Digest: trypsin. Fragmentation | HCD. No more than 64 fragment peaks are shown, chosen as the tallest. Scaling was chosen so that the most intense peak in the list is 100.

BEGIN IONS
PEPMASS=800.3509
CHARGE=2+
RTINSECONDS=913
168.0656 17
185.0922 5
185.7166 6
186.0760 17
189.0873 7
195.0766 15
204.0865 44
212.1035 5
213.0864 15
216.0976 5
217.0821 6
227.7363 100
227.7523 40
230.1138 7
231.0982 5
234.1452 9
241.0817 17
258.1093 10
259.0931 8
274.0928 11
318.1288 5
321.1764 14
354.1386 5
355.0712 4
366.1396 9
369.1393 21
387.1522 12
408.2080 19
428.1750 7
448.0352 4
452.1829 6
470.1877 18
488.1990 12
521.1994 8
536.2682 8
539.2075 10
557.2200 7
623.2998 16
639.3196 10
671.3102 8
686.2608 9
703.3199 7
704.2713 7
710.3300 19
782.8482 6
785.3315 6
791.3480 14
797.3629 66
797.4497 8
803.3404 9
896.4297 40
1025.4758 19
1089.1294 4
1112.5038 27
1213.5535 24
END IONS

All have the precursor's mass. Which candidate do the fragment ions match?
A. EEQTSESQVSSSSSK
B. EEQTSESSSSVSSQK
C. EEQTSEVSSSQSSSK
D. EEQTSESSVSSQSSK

C, peptide EEQTSEVSSSQSSSK. Per candidate, the matched b and y ions number 12 for A, 9 for B, 17 for C and 13 for D.

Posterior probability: 0.99
Peak annotations: internal TS = 189.0873; internal QT-H2O = 212.1035; internal SQ = 216.0976; internal SE = 217.0821; internal QT = 230.1138; a2 = 231.0982; y2 = 234.1452; b2-H2O = 241.0817; internal EQ = 258.1093; b2 = 259.0931; internal TSE = 318.1288; y3 = 321.1764; b3-H2O = 369.1393; b3 = 387.1522; y4 = 408.2080; b4-H2O = 470.1877; b4 = 488.1990; y5 = 536.2682; b5-H2O = 557.2200; y6 = 623.2998; y13²⁺ = 671.3102; b6-H2O = 686.2608; b6 = 704.2713; y7 = 710.3300; b7-H2O = 785.3315; precursor-H2O²⁺ = 791.3480; y8 = 797.3629; b7 = 803.3404; y9 = 896.4297; y10 = 1025.4758; y11 = 1112.5038; y12 = 1213.5535